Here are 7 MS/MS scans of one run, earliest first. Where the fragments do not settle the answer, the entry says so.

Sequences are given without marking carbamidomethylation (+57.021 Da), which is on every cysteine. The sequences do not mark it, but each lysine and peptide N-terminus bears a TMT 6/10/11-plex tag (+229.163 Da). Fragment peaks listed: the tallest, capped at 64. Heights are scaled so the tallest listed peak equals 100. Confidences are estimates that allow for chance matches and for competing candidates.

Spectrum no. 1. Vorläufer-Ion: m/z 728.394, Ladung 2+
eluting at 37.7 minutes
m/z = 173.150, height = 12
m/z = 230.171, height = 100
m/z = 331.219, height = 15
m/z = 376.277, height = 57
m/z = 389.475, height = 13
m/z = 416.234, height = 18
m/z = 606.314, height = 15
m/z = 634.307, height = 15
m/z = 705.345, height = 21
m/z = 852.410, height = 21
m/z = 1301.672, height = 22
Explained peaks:
- 376.277: y1
- 416.234: b2
- 634.307: b4
- 705.345: b5
- 852.410: b6
- 331.219: a1
- 606.314: a4
- 230.171: tag ion
First choice: EGMSAFVEK (good, 90%)
Molecular formula: C59[13C]8H108N12[15N]2O19S | Calculated monoisotopic mass: 1454.7845 Da | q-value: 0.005

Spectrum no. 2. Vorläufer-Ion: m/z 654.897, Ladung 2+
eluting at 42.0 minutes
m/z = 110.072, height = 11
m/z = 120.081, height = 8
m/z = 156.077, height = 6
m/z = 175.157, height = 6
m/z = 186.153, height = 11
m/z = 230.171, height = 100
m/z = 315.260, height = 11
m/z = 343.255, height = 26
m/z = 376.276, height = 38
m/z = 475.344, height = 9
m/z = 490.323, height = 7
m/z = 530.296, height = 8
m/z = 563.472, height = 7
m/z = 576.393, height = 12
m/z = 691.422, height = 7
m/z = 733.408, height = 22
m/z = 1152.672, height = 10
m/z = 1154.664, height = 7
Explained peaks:
- 376.276: y1
- 475.344: y2
- 576.393: y3
- 691.422: y4
- 343.255: b1
- 490.323: b2
- 733.408: b4
- 315.260: a1
- 120.081: immonium F
- 230.171: tag ion
First choice: LFQDTVK (firm, 98%)
Molecular formula: C55[13C]8H103N11[15N]2O16 | Calculated monoisotopic mass: 1307.7855 Da | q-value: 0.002

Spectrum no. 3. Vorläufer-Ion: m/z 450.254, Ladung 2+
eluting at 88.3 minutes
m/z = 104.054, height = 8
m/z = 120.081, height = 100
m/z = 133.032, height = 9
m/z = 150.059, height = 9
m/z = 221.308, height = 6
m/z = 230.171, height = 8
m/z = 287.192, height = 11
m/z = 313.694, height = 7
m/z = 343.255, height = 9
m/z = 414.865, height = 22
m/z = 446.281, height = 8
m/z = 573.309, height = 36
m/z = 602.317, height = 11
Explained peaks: no ion series assigned
First choice: no peptide assigned

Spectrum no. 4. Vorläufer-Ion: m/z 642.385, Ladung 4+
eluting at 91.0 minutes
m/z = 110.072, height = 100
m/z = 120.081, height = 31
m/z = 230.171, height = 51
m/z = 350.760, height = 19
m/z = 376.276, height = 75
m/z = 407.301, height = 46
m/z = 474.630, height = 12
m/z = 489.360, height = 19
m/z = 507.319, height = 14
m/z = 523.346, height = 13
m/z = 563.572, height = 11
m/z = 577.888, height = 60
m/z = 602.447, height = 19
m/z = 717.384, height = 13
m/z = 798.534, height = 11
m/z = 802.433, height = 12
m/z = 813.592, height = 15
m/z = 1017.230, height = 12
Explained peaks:
- 376.276: y1
- 489.360: y2
- 602.447: y3
- 350.760: b2 2+
- 813.592: b3
- 407.301: b3 2+
- 577.888: b6 2+
- 110.072: immonium H
- 120.081: immonium F
- 230.171: tag ion
First choice: KLIPPFHEAMNDLLLK (good, 90%)
Molecular formula: C112[13C]12H203N24[15N]3O28S | Calculated monoisotopic mass: 2565.5325 Da | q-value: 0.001

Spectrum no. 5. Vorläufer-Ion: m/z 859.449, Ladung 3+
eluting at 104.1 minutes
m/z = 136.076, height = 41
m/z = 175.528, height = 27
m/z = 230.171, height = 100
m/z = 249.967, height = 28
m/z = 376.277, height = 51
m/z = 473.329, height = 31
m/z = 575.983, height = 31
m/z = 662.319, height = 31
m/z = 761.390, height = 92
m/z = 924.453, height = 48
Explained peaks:
- 376.277: y1
- 662.319: b4
- 761.390: b5
- 924.453: b6
- 136.076: immonium Y
- 230.171: tag ion
First choice: EDTSVYLQTISSAFTDNVK (tentative, 60%)

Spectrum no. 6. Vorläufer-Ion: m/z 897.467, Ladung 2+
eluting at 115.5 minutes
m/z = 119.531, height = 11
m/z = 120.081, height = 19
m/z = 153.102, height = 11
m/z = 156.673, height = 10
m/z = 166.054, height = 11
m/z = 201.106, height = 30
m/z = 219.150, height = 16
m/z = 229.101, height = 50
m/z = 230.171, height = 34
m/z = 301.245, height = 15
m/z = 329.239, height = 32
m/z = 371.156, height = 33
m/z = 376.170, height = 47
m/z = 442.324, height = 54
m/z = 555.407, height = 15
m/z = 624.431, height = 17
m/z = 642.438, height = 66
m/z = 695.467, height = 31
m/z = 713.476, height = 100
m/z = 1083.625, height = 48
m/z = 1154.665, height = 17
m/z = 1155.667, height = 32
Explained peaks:
- 329.239: b1
- 442.324: b2
- 642.438: b4
- 624.431: b4-H2O
- 301.245: a1
- 120.081: immonium F
- 230.171: tag ion
First choice: VLSIGEGGFWEGSAR (tentative, 60%)

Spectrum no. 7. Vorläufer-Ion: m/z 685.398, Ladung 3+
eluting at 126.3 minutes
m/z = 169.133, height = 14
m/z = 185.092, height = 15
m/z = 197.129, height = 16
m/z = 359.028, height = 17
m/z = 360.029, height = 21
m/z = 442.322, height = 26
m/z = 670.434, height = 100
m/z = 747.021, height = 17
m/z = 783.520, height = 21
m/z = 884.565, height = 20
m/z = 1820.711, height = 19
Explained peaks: no ion series assigned
First choice: unidentified

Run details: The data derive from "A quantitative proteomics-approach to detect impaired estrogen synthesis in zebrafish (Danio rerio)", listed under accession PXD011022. Organism: Danio rerio. Sample details: material: liver; time: 21 days exposure. Proteins were cut into peptides with trypsin. Instrument used: Q Exactive.